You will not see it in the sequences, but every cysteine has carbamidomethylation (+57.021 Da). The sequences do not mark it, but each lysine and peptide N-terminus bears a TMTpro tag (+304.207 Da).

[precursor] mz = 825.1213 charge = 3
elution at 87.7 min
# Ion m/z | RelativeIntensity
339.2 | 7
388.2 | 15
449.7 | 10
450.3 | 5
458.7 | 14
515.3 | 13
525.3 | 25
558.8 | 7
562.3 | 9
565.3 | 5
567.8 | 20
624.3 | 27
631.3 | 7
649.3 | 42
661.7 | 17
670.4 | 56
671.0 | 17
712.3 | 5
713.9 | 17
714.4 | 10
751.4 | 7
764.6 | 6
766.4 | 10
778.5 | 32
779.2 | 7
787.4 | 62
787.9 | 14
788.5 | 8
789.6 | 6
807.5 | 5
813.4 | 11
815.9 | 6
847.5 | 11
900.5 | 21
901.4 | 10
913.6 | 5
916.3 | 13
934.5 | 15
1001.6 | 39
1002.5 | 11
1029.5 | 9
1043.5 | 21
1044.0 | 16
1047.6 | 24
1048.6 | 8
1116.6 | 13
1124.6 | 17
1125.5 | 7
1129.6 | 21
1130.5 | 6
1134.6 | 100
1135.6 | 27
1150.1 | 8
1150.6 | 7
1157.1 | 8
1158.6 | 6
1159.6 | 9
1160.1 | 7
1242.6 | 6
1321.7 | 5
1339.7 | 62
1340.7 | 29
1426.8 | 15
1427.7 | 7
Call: AWSPTSLSPLQTLYVHGGVR
Reliability: almost certain
Other contenders: n/a
PTMs: only the fixed ones | Share of listed intensity explained: 75% | Source protein: alanine--glyoxylate transaminase (KY5_6702, A0A291QIU6) | Residues: 150-169 | Organism: Streptomyces formicae | Precursor neutral mass: 2472.342 Da | Order taken from the database: A1-W2, P4-T5, G17-V19
Interpreted peaks: 388.2 (y4); 525.3 (y5); 562.3 (b2); 565.3 (y10++); 567.8 (b8++); 624.3 (y6); 631.3 (b3-H2O); 649.3 (b3); 670.4 (y12++); 713.9 (y13++); 778.5 (b12-H2O++); 787.4 (y7); 787.9 (b12++); 847.5 (b5); 900.5 (y8); 901.4 (y8 M+1); 934.5 (b6); 1001.6 (y9); 1002.5 (y9 M+1); 1029.5 (b7-H2O); 1043.5 (b16++); 1047.6 (b7); 1048.6 (b7 M+1); 1116.6 (b8-H2O); 1129.6 (y10); 1130.5 (y10 M+1); 1134.6 (b8); 1135.6 (b8 M+1); 1150.1 (b19++); 1242.6 (y11); 1321.7 (y12-H2O); 1339.7 (y12); 1340.7 (y12 M+1); 1426.8 (y13); 1427.7 (y13 M+1)

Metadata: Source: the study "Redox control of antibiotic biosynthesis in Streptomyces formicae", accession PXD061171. The sample was obtained from Streptomyces formicae. The protease used was trypsin. Fragmentation was carried out by CID, with Orbitrap Eclipse as the instrument. Fragments were measured at unit resolution, so match them within 0.5 m/z.